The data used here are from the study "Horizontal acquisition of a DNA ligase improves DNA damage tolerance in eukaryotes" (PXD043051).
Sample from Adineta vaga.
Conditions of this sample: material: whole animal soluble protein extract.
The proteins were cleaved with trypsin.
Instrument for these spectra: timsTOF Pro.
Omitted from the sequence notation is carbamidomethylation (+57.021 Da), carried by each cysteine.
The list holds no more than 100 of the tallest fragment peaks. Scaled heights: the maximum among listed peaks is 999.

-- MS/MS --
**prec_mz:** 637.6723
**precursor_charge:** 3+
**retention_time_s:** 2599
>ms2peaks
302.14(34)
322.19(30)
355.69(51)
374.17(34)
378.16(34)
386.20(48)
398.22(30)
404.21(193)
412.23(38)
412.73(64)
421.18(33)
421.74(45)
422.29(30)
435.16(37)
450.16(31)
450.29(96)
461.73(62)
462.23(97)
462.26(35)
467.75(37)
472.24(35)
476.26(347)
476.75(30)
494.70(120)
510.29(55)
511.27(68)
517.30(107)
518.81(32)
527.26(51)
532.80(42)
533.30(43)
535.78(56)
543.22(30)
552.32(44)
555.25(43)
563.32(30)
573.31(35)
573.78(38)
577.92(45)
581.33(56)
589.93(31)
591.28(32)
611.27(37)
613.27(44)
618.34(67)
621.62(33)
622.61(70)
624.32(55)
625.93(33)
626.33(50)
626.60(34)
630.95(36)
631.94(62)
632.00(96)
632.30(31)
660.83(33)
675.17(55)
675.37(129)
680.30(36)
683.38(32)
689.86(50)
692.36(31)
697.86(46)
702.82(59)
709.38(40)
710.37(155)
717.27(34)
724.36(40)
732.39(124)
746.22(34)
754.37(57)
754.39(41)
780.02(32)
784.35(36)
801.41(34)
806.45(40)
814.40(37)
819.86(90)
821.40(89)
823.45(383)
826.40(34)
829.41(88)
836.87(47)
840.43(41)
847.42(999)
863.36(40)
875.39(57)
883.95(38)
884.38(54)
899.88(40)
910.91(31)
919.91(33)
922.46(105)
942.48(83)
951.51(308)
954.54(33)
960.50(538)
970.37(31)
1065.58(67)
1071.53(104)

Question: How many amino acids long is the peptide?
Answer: 17 residues.

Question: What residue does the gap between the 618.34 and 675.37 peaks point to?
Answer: They sit 57.03 apart, and that matches glycine (G) (residue mass 57.02).

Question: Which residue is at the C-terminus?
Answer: K (lysine).

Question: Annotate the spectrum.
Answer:
mz,ion
404.21,y3
517.30,y4
618.34,y5
675.37,y6
732.39,y7
847.42,y8
960.50,y9
450.29,b4
581.33,b5
710.37,b6
355.69,b6(2+)
823.45,b7
412.23,b7(2+)
951.51,b8
476.26,b8(2+)
532.80,b9(2+)
697.86,b13(2+)
754.39,b14(2+)
386.20,y3-H2O
829.41,y8-H2O
942.48,y9-H2O
472.24,y9-NH3(2+)
1071.53,y10-NH3
535.78,y10-H2O(2+)
563.32,b5-H2O
692.36,b6-H2O
467.75,b8-NH3(2+)
422.29,a4
632.00,precursor-NH3(3+)
322.19,AHL internal
533.30,b9(2+) 13C

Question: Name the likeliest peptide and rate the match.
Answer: KAHLMEIQLN[+0.9840]GGTIEQK
Probability: 99%
Competing matches: -

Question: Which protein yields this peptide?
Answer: 60S ribosomal protein L3 (BJG266_LOCUS9366, A0A813Y671, Adineta steineri), residues 177 to 193; the same sequence is also encoded elsewhere (other genes: 4).